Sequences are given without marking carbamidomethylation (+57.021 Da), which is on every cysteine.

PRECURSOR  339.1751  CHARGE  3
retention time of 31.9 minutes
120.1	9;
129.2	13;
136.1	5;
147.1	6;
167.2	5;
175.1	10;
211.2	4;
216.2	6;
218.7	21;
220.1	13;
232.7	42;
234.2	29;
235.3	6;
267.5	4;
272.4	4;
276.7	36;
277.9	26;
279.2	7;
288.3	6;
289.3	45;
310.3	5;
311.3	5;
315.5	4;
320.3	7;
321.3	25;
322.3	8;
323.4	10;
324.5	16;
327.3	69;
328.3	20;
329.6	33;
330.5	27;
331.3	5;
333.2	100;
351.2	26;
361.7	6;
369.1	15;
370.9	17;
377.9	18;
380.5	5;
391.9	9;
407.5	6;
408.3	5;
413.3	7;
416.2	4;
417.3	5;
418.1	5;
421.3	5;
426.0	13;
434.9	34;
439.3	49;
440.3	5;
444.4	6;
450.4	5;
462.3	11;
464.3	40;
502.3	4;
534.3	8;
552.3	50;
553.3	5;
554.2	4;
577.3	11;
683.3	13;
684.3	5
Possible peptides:
1. FKYDEVSK, 99%
Modified residues: none; Molecular formula: C47H70N10O15; Theoretical neutral mass: 1014.5022 Da; Mass error: +1.2 ppm; Cleavages seen: 7 of 7; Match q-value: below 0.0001; Observed mass: 1014.503 Da; Order not shown by the fragments: none
Fragment annotation: 147.1: y1 +K | 234.2: y2 +S | 333.2: y3 +V | 167.2: y3^2+ | 462.3: y4 +E | 577.3: y5 +D | 289.3: y5^2+ | 370.9: y6^2+ +Y | 434.9: y7^2+ +K | 439.3: b3 +FKY | 220.1: b3^2+ | 683.3: b5 +DE | 391.9: b6^2+ +V | 129.2: y1-H2O | 216.2: y2-H2O | 120.1: Imm-F | 136.1: Imm-Y | 440.3: b3 M+1 | 684.3: b5 M+1

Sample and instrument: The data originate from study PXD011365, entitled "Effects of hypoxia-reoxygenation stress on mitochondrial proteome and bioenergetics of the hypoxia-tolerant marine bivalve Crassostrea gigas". This sample is of Magallana gigas origin. Sample details: material: gill mitochondria; extract: phosphoprotein-enriched mitochondrial proteins. Proteolytic enzyme: trypsin. Note that fragmentation was by CID. Low-resolution MS/MS; allow 0.5 m/z on fragment masses.